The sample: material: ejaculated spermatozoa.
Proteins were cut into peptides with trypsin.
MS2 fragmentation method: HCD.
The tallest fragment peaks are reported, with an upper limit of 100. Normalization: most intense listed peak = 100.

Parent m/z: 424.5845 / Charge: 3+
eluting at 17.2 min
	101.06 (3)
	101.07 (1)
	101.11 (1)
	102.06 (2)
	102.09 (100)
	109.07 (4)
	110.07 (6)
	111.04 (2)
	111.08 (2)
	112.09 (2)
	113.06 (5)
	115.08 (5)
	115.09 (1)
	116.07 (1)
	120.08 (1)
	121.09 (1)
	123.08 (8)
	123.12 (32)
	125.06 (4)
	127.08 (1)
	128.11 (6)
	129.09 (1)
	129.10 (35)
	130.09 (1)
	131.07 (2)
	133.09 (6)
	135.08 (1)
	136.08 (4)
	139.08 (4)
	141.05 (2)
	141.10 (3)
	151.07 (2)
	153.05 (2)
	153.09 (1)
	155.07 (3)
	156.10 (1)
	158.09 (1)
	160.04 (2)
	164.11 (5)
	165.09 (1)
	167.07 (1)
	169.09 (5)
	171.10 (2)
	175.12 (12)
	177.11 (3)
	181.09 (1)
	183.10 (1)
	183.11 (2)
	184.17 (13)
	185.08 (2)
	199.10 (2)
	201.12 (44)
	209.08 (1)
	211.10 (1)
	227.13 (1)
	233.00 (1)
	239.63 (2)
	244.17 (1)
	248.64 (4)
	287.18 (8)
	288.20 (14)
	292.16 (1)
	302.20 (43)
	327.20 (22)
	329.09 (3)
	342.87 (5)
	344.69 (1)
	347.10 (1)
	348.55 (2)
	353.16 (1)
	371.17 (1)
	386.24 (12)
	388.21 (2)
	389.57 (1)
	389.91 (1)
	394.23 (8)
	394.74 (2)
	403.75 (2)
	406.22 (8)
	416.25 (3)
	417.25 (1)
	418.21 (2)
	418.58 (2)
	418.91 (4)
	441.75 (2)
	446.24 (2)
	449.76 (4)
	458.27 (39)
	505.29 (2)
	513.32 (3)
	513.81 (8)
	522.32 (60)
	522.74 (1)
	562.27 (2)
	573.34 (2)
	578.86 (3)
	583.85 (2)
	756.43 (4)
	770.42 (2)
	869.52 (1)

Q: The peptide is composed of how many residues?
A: It has 10 residues.

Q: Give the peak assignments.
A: 175.12 (y1 +R), 288.20 (y2 +L), 417.25 (y3 +E), 573.34 (y4 +R), 287.18 (y4++), 344.69 (y5++ +D), 394.23 (y6++ +V), 458.27 (y7++ +K), 522.32 (y8++ +K), 348.55 (y8+++), 578.86 (y9++ +I), 386.24 (y9+++), 158.09 (y1-NH3), 770.42 (y6-NH3), 449.76 (y7-NH3++), 513.32 (y8-H2O++), 513.81 (y8-NH3++), 201.12 (a2), 418.58 (parent-H2O+++), 418.91 (parent-NH3+++), 101.11 (immonium K), 102.06 (immonium E), 112.09 (immonium R-NH3)

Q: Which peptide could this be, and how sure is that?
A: DIKKVDRELR
Posterior probability: 0.99
Alternative assignments: none close